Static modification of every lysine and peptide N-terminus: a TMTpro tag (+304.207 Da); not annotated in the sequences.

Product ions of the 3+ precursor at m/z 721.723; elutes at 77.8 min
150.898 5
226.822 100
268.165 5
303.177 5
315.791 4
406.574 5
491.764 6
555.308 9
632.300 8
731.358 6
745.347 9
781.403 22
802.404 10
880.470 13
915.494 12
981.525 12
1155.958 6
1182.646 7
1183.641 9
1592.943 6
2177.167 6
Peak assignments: 303.177 (y(2) +QR) | 632.300 (y(5) +EAE) | 731.358 (y(6) +V) | 802.404 (y(7) +A) | 915.494 (y(8) +L) | 1182.646 (y(11) +PAV) | 555.308 (b(2) +SY) | 781.403 (b(4) +PE) | 880.470 (b(5) +V) | 981.525 (b(6) +T) | 268.165 (int. PAV) | 1183.641 (y(11) 13C)
Peptide matches:
1. SYPEVTPAVLAVEAEQR 99%
Bonds covered: 9 of 16; Protein match: Streptomycin resistance protein (strB, Q6MQZ4); Residues: 85-101; Observed mass: 2162.147 Da

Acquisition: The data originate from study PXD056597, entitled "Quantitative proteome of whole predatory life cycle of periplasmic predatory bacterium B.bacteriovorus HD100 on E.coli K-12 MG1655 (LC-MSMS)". This sample is of Bdellovibrio bacteriovorus HD100 origin. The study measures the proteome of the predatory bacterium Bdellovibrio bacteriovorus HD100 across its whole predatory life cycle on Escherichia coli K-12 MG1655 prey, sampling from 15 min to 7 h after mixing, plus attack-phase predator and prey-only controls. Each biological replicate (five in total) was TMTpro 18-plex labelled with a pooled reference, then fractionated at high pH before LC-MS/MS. Conditions of this sample: strain: HD100 and K-12 MG1655; material: cell pellet; genotype: wild type; medium: Ca/HEPES buffer. Cleaved with trypsin. Instrument: Orbitrap Fusion Lumos.